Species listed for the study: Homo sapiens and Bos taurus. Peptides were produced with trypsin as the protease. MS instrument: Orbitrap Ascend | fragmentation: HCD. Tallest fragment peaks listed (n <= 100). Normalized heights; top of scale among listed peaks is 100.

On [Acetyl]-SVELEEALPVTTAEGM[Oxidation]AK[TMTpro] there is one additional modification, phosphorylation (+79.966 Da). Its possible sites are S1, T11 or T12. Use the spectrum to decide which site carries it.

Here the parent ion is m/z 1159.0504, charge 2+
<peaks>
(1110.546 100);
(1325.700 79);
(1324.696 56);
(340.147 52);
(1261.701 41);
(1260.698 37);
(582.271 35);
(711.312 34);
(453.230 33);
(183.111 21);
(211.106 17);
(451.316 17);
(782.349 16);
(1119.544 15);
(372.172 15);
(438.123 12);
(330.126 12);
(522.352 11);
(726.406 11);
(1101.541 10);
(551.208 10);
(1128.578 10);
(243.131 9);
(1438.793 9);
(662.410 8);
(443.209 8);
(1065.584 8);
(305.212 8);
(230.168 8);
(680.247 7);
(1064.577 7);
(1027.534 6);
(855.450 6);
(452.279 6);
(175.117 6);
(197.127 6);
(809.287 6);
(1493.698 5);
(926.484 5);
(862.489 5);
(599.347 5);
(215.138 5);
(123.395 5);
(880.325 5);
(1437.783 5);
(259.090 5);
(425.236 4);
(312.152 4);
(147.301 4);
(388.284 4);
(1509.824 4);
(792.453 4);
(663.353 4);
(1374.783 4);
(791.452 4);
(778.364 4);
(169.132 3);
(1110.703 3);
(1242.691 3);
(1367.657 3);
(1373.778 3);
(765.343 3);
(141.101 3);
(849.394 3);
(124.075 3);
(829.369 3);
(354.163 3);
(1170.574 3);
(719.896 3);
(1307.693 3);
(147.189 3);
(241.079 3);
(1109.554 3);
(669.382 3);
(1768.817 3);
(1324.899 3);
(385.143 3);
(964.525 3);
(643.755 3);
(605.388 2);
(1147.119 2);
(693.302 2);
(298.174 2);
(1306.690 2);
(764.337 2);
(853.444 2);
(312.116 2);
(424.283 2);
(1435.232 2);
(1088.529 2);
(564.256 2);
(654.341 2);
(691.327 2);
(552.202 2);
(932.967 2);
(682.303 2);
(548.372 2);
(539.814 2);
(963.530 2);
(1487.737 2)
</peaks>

S1 fits b3 at 438.123, b4 at 551.208 and y10 at 1324.696; the alternative, T11, fails to. Placement on S1 fits b3 at 438.123, b4 at 551.208 and y10 at 1324.696; placement on T12 does not. S1 is the modified position, so the peptide reads [Acetyl]-S[Phospho]VELEEALPVTTAEGM[Oxidation]AK[TMTpro].

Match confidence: 0.99
Peak annotations: y10 iso1 (1325.700), y10 (1324.696), b3-98 (340.147), y10-64 iso1 (1261.701), y10-64 (1260.698), b5-98 (582.271), b6-98 (711.312), b4-98 (453.230), b2-98 (211.106), y1 (451.316), b7-98 (782.349), int(ELE) (372.172), b3 (438.123), int(EEA) (330.126), y2 (522.352), y4 (726.406), b4 (551.208), y8 (1128.578), y4-64 (662.410), int(LEEA) (443.209), y8-64 iso1 (1065.584), intact tag (305.212), b5 (680.247), y8-64 (1064.577), y7 (1027.534), y5 (855.450), b6 (809.287), y6 (926.484), y6-64 (862.489), b7 (880.325), y11 (1437.783), y11-64 iso1 (1374.783), y5-64 (791.452), y11-64 (1373.778), int(ELE-18) (354.163), y10-18 iso1 (1307.693), y3 (669.382), b17-98 (1768.817), y7-64 iso1 (964.525), y3-64 (605.388), int(PVT) (298.174), y10-18 (1306.690), int(EEA-18) (312.116), y10-17^2+ (654.341), y7-64 (963.530)